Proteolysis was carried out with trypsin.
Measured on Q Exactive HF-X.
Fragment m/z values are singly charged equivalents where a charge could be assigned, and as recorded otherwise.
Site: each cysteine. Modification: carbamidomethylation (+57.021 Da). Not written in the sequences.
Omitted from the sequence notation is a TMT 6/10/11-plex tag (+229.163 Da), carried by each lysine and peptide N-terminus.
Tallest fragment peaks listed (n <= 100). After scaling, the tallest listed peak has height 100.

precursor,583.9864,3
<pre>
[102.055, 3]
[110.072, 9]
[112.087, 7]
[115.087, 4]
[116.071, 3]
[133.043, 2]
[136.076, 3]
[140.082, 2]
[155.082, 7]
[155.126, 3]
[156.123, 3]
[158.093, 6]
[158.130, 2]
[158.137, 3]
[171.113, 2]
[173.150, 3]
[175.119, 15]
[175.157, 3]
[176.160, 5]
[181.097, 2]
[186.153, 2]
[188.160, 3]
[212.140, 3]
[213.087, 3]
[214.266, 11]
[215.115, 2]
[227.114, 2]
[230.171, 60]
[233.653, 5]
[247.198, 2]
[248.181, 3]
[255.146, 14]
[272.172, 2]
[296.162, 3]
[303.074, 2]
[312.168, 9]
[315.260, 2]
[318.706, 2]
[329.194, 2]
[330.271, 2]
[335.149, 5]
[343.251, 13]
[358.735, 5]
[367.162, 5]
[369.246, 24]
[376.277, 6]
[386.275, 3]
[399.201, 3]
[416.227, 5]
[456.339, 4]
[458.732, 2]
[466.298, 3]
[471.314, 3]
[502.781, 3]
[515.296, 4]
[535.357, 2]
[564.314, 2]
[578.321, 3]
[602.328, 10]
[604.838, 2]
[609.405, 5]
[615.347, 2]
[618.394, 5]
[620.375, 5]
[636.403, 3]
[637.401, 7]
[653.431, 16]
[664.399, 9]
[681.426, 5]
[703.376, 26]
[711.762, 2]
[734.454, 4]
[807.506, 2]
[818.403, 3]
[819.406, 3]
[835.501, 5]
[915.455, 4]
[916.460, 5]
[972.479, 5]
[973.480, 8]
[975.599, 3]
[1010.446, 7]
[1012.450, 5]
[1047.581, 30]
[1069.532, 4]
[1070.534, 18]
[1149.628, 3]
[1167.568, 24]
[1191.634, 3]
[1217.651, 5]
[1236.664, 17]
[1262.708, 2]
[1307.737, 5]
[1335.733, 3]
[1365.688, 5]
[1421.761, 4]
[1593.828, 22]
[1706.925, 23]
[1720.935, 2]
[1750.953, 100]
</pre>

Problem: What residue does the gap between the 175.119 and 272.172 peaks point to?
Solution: Observed difference: 97.053. Matching residue: proline (P). Residue mass: 97.053.

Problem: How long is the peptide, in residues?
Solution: 15 residues long.

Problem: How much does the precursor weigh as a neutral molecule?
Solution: Subtract 1.00728 from the m/z and multiply the result by 3: 1748.937 Da.

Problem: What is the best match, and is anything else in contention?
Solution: RPPTPGPDTSVSGPR - 99%

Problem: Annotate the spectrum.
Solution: 112.09 R-17 immonium; 158.09 y1-17; 175.12 y1; 230.17 cleaved tag; 233.65 b2-17^2; 255.15 y2-17; 272.17 y2; 296.16 int. PPT; 312.17 y3-17; 329.19 y3; 367.16 int. PGPD; 386.28 b1; 399.20 y4-17; 416.23 y4; 466.30 b2-17; 515.30 y5; 602.33 y6; 653.43 a4; 664.40 b4-17; 681.43 b4; 703.38 y7; 807.51 a6; 818.40 y8; 835.50 b6; 915.46 y9; 972.48 y10; 1047.58 b8; 1069.53 y11; 1217.65 b10-18; 1421.76 b12

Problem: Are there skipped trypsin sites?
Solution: There are none.

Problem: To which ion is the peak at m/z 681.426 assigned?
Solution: The ion b4 gives the peak at m/z 681.426; it corresponds to the first 4 residues (RPPT), charge 1+.

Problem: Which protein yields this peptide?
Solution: Proline-rich protein 36 (PRR36, Q9H6K5), residues 1079 to 1093.

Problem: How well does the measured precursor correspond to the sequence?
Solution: With a calculated m/z of 583.9864, the error comes to +0.1 ppm.